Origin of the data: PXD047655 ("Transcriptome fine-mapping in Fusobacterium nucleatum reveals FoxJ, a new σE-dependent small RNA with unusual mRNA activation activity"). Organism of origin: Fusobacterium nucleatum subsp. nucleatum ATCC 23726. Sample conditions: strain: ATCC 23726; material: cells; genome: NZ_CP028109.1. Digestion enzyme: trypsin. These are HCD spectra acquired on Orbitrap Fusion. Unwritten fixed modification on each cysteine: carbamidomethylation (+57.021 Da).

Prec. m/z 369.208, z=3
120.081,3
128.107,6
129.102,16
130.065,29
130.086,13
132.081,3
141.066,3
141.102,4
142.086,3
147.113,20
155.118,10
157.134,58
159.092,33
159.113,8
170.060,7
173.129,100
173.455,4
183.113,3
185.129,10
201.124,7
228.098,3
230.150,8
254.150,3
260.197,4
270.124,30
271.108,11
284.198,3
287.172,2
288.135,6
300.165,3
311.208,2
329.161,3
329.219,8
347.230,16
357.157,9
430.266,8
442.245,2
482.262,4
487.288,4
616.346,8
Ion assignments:
- y1-H2O, 129.102
- y1-NH3, 130.086
- y1, 147.113
- y5-NH3++, 300.165
- y5, 616.346
Proposed peptides:
1. GGYVLTRDPK (0.60)